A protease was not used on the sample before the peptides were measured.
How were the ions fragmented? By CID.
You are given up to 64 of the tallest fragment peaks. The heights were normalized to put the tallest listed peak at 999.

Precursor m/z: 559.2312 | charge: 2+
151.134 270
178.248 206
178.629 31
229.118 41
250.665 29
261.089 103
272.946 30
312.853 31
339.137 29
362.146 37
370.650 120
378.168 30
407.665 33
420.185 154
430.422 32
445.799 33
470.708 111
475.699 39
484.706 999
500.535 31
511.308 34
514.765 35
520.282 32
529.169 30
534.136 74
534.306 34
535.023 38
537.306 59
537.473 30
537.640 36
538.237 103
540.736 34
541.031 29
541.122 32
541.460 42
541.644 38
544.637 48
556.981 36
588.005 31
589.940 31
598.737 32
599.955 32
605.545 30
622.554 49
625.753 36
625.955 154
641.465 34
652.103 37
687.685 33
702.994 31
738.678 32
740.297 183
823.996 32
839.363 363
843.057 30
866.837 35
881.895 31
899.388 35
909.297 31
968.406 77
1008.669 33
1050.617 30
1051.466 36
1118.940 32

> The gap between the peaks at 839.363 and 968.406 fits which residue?
The peaks are 129.043 apart, matching glutamate (E) with residue mass 129.043.

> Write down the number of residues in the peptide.
9 residues long.

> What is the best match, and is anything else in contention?
HREDSDVEM (95%)

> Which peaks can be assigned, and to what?
- y(3), 378.168
- b(4), 538.237
- b(6), 740.297
- b(6)++, 370.650
- b(7), 839.363
- b(7)++, 420.185
- b(8), 968.406
- b(8)++, 484.706
- y(2)-H2O, 261.089
- b(8)-H2O++, 475.699
- int. VE, 229.118

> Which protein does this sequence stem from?
DNA mismatch repair protein Mlh1 (MLH1, P40692), residues 473 to 481.

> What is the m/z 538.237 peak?
The ion observed at m/z 538.237 is b(4). It represents the first 4 residues (HRED), charge 1+.

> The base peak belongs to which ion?
m/z 484.706 is identified as b(8)++, representing the first 8 residues (HREDSDVE), charge 2+.